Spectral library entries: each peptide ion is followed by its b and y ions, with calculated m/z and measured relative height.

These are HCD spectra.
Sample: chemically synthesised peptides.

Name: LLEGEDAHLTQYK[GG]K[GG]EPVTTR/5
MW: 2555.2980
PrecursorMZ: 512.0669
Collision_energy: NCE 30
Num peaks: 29
175.119 11 y1
189.111 1 y3^2
227.175 30 b2
276.167 9 y2
287.171 22 y5^2
356.218 3 b3
377.214 100 y3
472.762 7 y7^2
476.283 15 y4
538.270 2 b13^3
542.282 1 b5
573.336 67 y5
593.831 10 y8^2
604.301 2 b11^2
610.327 3 y13^3
634.006 4 y14^3
657.309 3 b6
672.348 6 y15^3
675.362 9 y9^2
694.348 2 b16^3
702.378 16 y6
715.363 5 y16^3
727.371 2 b17^3
734.370 18 y17^3
777.384 13 y18^3
789.915 5 y11^2
846.457 4 y12^2
914.987 2 y13^2
944.516 7 y7

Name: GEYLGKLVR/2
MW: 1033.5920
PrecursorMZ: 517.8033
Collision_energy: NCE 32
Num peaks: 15
175.119 16 y1
187.071 25 b2
274.187 6 y2
286.698 5 y5^2
343.240 21 y6^2
350.135 45 b3
387.271 14 y3
424.771 48 y7^2
463.219 2 b4
489.293 5 y8^2
515.366 11 y4
572.388 100 y5
685.472 37 y6
761.419 1 b7
848.535 20 y7

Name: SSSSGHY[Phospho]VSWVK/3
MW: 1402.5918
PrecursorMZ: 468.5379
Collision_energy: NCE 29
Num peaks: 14
147.113 47 y1
175.071 36 b2
246.181 20 y2
432.261 6 y3
499.728 24 y7^2
519.293 12 y4
528.239 33 y8^2
571.755 44 y9^2
615.271 100 y10^2
618.361 11 y5
658.787 42 y11^2
861.391 22 y6
998.450 3 y7
1055.471 3 y8

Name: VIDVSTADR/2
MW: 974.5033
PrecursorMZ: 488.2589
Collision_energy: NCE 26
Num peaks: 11
175.119 2 y1
213.160 21 b2
328.187 17 b3
361.183 2 y3
427.255 2 b4
438.725 2 y8^2
462.231 6 y4
549.263 28 y5
648.331 14 y6
763.358 100 y7
876.442 8 y8